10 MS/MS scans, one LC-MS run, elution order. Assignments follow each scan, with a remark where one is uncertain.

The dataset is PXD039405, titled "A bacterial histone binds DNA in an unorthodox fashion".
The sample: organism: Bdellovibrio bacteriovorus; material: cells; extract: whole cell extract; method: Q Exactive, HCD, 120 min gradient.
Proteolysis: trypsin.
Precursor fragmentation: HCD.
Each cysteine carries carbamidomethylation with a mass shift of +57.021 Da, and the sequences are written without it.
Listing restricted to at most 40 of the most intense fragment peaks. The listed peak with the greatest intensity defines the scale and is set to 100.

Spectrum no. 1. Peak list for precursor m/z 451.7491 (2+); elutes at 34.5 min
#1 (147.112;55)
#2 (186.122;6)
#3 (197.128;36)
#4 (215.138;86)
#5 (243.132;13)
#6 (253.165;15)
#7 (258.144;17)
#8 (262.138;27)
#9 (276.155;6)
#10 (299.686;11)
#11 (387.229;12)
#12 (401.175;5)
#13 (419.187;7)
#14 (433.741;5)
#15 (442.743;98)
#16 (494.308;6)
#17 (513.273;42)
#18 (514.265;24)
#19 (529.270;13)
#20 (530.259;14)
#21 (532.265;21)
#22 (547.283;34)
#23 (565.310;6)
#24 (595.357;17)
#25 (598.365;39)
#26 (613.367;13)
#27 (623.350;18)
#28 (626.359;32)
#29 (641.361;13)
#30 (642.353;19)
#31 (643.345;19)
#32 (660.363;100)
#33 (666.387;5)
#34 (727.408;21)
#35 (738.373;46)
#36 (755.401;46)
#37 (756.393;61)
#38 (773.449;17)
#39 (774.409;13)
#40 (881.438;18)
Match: EIIREDK
ID confidence: probable, 95%
Chemical formula: C38H67N11O14 | Source protein: ABC-type dipeptide transport system, ATPase component (dppD, Q6MNM5) | Position in protein: 296-302 | Order taken from the database: R4-E5
Matched peaks:
147.112 y1
262.138 y2
547.283 y4
660.363 y5
773.449 y6
387.229 y6++
243.132 b2
641.361 b5
756.393 b6
529.270 y4-H2O
530.259 y4-NH3
642.353 y5-H2O
643.345 y5-NH3
494.308 b4-H2O
623.350 b5-H2O
738.373 b6-H2O
215.138 a2
613.367 a5
442.743 prec-H2O++
401.175 internal-RED

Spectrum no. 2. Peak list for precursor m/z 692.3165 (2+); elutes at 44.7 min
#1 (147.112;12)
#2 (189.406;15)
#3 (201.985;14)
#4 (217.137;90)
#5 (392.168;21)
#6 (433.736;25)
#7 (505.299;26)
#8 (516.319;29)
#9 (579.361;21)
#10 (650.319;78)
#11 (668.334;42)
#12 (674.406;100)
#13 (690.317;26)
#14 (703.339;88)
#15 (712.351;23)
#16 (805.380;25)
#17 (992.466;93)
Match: MIM(+15.99)STTPESQSR
ID confidence: uncertain, 45%
Close rivals: M(+15.99)IMSTTPESQSR (outside chance, 15%)
The peaks do not settle the modification site.
Matched peaks for the leading candidate:
703.339 y6
992.466 y9
392.168 b3
217.137 a2

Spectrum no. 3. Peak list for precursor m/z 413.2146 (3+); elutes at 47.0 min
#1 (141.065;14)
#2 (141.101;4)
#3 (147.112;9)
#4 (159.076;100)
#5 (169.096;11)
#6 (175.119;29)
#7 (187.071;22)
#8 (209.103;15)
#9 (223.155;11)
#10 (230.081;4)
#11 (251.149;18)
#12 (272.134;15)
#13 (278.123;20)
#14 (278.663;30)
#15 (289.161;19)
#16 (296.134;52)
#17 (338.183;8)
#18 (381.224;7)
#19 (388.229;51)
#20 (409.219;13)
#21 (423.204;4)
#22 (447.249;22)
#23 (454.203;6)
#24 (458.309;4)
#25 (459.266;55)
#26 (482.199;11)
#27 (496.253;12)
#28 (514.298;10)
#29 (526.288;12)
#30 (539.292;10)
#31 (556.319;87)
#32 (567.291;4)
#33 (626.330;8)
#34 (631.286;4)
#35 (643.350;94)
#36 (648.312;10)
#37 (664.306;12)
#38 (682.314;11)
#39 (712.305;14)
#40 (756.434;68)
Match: DASAHLSPAVNR
ID confidence: secure, 99%
Chemical formula: C51H84N18O18 | Source protein: Dihydrolipoyllysine-residue succinyltransferase component of 2-oxoglutarate dehydrogenase complex (B9G79_05645, A0A1Z3N6M0) | Position in protein: 111-122 | Order taken from the database: D1-A2, S3-A4
Matched peaks:
175.119 y1
289.161 y2
388.229 y3
459.266 y4
556.319 y5
278.663 y5++
643.350 y6
756.434 y7
447.249 y8++
526.288 y10++
187.071 b2
482.199 b5
682.314 b7
272.134 y2-NH3
539.292 y5-NH3
626.330 y6-NH3
664.306 b7-H2O
159.076 a2
454.203 a5
141.101 internal-PA-CO
169.096 internal-PA
209.103 internal-AH
223.155 internal-HL-CO
251.149 internal-HL
278.123 internal-SAH-H2O
296.134 internal-SAH
338.183 internal-HLS
409.219 internal-SAHL

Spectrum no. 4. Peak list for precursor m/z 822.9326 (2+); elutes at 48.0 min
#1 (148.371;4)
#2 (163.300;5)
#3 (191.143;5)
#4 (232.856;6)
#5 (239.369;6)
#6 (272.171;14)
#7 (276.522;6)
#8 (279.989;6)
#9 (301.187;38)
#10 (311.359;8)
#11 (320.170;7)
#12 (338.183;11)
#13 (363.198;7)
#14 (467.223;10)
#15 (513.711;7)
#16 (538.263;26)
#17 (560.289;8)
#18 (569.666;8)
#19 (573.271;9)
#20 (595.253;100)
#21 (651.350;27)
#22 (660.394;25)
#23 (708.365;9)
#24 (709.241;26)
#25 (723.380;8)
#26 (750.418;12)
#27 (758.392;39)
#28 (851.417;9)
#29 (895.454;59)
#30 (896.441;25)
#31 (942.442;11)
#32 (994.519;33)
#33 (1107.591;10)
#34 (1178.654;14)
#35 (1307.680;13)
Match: SLHEALVHGGVANNAR
ID confidence: probable, 90%
Chemical formula: C69H113N25O22 | Source protein: CTP synthase (pyrG, Q6MPP0) | Position in protein: 307-322 | Order taken from the database: S1-H3, G9-R16
Matched peaks:
758.392 y8
895.454 y9
994.519 y10
1107.591 y11
1178.654 y12
1307.680 y13
338.183 b3
467.223 b4
538.263 b5
651.350 b6
750.418 b7
320.170 b3-H2O

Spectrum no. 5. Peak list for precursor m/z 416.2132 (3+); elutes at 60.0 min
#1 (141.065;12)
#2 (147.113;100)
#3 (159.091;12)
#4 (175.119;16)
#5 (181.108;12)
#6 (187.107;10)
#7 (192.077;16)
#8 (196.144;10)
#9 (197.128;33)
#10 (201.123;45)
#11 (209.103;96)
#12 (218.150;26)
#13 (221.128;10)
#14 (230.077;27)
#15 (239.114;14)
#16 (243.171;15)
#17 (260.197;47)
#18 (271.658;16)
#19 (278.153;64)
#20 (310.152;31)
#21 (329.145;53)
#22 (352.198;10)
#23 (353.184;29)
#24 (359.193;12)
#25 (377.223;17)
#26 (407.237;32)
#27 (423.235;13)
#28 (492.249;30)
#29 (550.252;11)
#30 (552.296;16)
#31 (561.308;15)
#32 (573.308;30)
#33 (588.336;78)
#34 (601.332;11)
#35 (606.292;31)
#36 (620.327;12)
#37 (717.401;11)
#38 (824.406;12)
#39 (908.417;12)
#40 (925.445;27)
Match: IAHTFANDVMK
ID confidence: secure, 99%
Chemical formula: C55H87N15O16S | Source protein: Tol-Pal system protein TolB (tolB, Q6MRB2) | Position in protein: 161-171 | Order taken from the database: I1-H3, F5-A6
Matched peaks:
147.113 y1
278.153 y2
377.223 y3
492.249 y4
606.292 y5
925.445 y8
423.235 b4
908.417 y8-NH3
552.296 b5-H2O
310.152 internal-AHT
329.145 internal-NDV

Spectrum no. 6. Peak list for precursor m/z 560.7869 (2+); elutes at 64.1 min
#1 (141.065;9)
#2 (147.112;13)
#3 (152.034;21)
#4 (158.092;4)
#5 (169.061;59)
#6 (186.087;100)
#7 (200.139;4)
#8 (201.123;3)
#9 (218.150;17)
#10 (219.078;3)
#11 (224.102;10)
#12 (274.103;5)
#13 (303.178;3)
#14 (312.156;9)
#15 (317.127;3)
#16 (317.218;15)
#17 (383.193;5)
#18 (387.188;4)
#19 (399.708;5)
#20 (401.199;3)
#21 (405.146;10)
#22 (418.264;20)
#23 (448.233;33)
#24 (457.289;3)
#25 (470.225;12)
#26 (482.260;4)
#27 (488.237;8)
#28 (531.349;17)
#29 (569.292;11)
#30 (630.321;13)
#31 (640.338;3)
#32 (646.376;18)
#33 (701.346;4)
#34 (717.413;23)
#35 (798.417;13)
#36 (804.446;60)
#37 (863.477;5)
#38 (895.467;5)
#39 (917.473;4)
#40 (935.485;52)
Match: GQMSADLTVAK
ID confidence: secure, 99%
Chemical formula: C46H81N13O17S | Source protein: Uncharacterized protein (Bd2533, Q6MK77) | Position in protein: 137-147 | Order taken from the database: G1-Q2
Matched peaks:
147.112 y1
218.150 y2
317.218 y3
418.264 y4
531.349 y5
646.376 y6
717.413 y7
804.446 y8
935.485 y9
186.087 b2
317.127 b3
200.139 y2-H2O
201.123 y2-NH3
917.473 y9-H2O
169.061 b2-NH3
158.092 a2
219.078 internal-MS
274.103 internal-SAD
387.188 internal-SADL
401.199 internal-ADLT
405.146 internal-MSAD

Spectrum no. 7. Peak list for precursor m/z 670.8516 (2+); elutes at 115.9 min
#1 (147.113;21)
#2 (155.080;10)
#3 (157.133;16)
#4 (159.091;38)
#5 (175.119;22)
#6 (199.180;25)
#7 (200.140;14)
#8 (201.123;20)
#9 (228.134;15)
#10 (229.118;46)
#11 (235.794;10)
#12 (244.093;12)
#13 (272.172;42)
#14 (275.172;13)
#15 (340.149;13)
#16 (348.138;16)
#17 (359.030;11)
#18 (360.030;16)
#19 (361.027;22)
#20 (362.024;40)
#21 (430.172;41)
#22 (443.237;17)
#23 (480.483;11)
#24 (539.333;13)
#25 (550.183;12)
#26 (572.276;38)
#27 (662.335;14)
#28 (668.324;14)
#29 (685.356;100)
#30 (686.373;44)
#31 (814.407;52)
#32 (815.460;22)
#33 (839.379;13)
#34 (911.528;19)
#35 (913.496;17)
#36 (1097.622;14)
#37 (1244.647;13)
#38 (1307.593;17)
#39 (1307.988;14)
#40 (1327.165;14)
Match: NEWILPGNLER
ID confidence: probable, 90%
Chemical formula: C60H93N17O18 | Source protein: L-sorbosone dehydrogenase (B9G79_14430, A0A1Z3NB51) | Position in protein: 564-574 | Order taken from the database: N1-E2, P6-E10
Matched peaks:
175.119 y1
685.356 y6
911.528 y8
1097.622 y9
244.093 b2
430.172 b3
662.335 prec-NH3++
159.091 W immonium

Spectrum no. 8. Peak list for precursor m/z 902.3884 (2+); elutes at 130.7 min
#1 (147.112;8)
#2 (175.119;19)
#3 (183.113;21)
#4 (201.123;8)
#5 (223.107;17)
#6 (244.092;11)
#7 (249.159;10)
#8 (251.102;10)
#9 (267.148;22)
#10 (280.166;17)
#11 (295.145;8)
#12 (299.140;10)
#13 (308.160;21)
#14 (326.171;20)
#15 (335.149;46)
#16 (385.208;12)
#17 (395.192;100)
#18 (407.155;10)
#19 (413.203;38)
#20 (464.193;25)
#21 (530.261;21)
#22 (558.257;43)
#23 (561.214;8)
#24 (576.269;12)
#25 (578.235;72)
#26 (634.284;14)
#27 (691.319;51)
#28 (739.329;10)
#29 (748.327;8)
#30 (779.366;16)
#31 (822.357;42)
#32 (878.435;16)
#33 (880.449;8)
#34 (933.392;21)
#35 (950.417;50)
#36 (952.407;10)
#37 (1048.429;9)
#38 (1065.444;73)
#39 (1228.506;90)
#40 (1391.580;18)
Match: (-17.03)-QTLSYYDQMLNECR
ID confidence: secure, 99%
Chemical formula: C76H114N20O27S2 | Source protein: Iron-containing redox enzyme family protein (Bd2464, Q6MKD5) | Position in protein: 191-204 | Order taken from the database: Q1-L3
Matched peaks:
175.119 y1
335.149 y2
464.193 y3
578.235 y4
691.319 y5
822.357 y6
950.417 y7
1065.444 y8
1228.506 y9
1391.580 y10
326.171 b3
413.203 b4
576.269 b5
739.329 b6
561.214 y4-NH3
933.392 y7-NH3
308.160 b3-H2O
395.192 b4-H2O
558.257 b5-H2O
385.208 a4
183.113 internal-LS-H2O
201.123 internal-LS
223.107 internal-SY-CO
244.092 internal-DQ
251.102 internal-SY
407.155 internal-YDQ

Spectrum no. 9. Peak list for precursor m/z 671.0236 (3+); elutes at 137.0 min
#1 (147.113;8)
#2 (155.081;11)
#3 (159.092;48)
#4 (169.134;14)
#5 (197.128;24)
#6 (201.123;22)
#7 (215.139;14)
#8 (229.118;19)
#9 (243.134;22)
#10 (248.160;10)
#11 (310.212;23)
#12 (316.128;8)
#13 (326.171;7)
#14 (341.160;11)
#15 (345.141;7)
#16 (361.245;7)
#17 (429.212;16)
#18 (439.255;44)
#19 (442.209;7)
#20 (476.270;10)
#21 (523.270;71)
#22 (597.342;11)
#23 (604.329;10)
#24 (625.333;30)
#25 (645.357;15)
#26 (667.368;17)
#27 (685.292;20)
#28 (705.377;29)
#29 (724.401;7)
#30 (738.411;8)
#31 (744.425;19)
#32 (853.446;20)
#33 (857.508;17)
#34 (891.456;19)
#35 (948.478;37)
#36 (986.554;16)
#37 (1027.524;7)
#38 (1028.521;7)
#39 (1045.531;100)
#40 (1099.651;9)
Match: VEPVIEWIPGWTQDLTK
ID confidence: secure, 99%
Chemical formula: C95H143N21O27 | Source protein: Adenylosuccinate synthetase (purA, Q6MN06) | Position in protein: 369-385 | Order taken from the database: V1-E2, V4-E6
Matched peaks:
147.113 y1
248.160 y2
361.245 y3
476.270 y4
604.329 y5
705.377 y6
891.456 y7
948.478 y8
1045.531 y9
523.270 y9++
229.118 b2
326.171 b3
667.368 b6
853.446 b7
1027.524 y9-H2O
201.123 a2
155.081 internal-PG
169.134 internal-PV-CO
197.128 internal-PV
215.139 internal-LT
310.212 internal-PVI
316.128 internal-EW
341.160 internal-PGW
345.141 internal-TQD
429.212 internal-IEW
439.255 internal-EPVI
442.209 internal-PGWT
625.333 internal-PVIEW
685.292 internal-PGWTQD
159.092 W immonium
1028.521 y9-H2O isotope
Probable second peptide in the scan: ELLELVELEVR (2+), giving b2 243.134, y5 645.357, y6 744.425, y7 857.508, y8 986.554

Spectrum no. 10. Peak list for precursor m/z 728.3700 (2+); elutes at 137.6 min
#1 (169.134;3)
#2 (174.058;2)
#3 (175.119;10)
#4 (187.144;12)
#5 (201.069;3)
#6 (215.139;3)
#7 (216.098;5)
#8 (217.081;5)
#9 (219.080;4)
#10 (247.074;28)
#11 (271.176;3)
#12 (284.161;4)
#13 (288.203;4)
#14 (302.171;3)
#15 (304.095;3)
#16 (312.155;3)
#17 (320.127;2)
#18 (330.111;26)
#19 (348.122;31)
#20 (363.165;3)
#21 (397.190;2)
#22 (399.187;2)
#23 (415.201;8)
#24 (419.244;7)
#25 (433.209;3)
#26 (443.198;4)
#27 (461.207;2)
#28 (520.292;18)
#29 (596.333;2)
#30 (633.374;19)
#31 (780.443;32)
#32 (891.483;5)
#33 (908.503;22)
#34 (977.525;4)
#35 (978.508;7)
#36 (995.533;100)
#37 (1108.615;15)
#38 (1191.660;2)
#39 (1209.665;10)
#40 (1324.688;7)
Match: MDTISQFLTMIR
ID confidence: secure, 99%
Chemical formula: C63H106N16O19S2 | Source protein: Small ribosomal subunit protein uS8 (rpsH, Q6MJ26) | Position in protein: 1-12 | Order taken from the database: none
Matched peaks:
175.119 y1
288.203 y2
419.244 y3
520.292 y4
633.374 y5
780.443 y6
908.503 y7
995.533 y8
1108.615 y9
1209.665 y10
1324.688 y11
247.074 b2
348.122 b3
461.207 b4
271.176 y2-NH3
891.483 y7-NH3
977.525 y8-H2O
978.508 y8-NH3
1191.660 y10-H2O
596.333 y10-H2O++
330.111 b3-H2O
443.198 b4-H2O
219.080 a2
320.127 a3
433.209 a4
187.144 internal-TI-CO
215.139 internal-TI
216.098 internal-SQ
217.081 internal-DT
284.161 internal-TIS-H2O
302.171 internal-TIS
363.165 internal-SQF